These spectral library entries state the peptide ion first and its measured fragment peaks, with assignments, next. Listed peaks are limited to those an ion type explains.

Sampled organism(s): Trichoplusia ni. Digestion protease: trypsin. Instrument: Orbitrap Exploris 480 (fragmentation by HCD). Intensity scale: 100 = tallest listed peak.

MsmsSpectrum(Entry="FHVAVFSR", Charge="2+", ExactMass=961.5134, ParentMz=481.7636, mz_values=np.array([120.08,175.12,209.14,237.14,245.13,257.14,270.18,285.14,384.21,392.20,408.23,409.22,508.29,579.33,678.40]), intensity_values=np.array([11.3,5.3,13.6,10.1,8.2,17.8,5.3,72.9,15.7,8.8,17.4,7.3,12.4,76.7,100.0]), label=["Imm-F","y1","HV-CO internal","HV internal","y2-NH3","a2","VAV internal","b2","b3","y3-NH3","y7++","y3","y4","y5","y6"])
P(correct): 0.99

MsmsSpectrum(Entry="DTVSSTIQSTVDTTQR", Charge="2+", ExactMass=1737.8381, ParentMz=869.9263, mz_values=np.array([199.07,217.08,298.14,303.18,316.15,385.17,403.18,404.23,505.28,573.26,620.30,686.34,820.42,907.45,1017.51,1018.49,1035.51,1148.61,1249.65,1336.68,1423.71]), intensity_values=np.array([18.2,21.1,44.9,15.2,16.0,17.7,23.9,12.3,29.4,14.8,26.3,14.0,31.2,83.3,15.8,14.3,100.0,44.1,39.2,40.8,48.0]), label=["b2-H2O","b2","b3-H2O","y2","b3","b4-H2O","b4","y3","y4","b6-H2O","y5","b7-H2O","y7","y8","y9-H2O","y9-NH3","y9","y10","y11","y12","y13"])
P(correct): 0.99

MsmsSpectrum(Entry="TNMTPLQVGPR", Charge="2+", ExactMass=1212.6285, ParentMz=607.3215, mz_values=np.array([175.12,183.15,188.10,198.09,199.07,205.10,211.15,216.10,233.10,246.09,272.17,312.17,329.13,329.19,330.11,339.20,347.14,383.73,428.26,430.18,431.16,440.25,448.19,490.77,539.30,556.32,669.41,749.44,766.46,867.51,980.54,998.55,1112.59]), intensity_values=np.array([2.2,2.5,3.6,1.8,4.8,2.0,2.5,51.1,3.0,1.3,1.4,1.7,2.0,7.5,3.8,4.2,9.8,6.1,5.0,2.2,2.4,1.1,3.3,1.7,1.2,7.5,5.1,2.9,100.0,28.3,2.9,22.7,1.0]), label=["y1","PL-CO internal","a2","b2-H2O","b2-NH3","MT-CO internal","PL internal","b2","MT internal","NM internal","y2","y3-NH3","b3-H2O","y3","b3-NH3","PLQ internal","b3","y7++","y4","b4-H2O","b4-NH3","TPLQ internal","b4","y9-H2O++","y5-NH3","y5","y6","y7-NH3","y7","y8","y9-H2O","y9","y10"])
P(correct): 0.99